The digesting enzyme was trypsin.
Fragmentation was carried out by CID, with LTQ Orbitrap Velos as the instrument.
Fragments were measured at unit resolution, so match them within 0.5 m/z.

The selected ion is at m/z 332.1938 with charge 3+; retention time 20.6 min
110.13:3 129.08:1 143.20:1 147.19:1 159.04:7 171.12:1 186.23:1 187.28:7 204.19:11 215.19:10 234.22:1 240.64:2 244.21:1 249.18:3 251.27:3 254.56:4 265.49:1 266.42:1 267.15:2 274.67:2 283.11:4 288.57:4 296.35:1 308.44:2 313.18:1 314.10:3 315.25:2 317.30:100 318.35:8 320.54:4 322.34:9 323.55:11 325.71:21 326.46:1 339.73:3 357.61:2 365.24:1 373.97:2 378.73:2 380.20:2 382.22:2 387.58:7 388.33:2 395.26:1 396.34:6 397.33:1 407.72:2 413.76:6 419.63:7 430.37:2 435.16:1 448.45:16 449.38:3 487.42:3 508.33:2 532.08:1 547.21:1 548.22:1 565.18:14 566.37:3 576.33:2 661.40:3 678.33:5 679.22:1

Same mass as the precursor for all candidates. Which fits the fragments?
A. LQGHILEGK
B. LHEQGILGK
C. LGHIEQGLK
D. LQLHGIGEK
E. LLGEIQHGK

B, namely LHEQGILGK.

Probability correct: 0.99
Fragment assignments: 110.13 (imm. H), 204.19 (y2), 251.27 (b2), 308.44 (y6(2+)), 317.30 (y3), 339.73 (b6(2+)), 396.34 (b7(2+)), 430.37 (y4), 487.42 (y5), 508.33 (b4), 565.18 (b5), 566.37 (b5 M+1), 678.33 (b6), 679.22 (b6 M+1)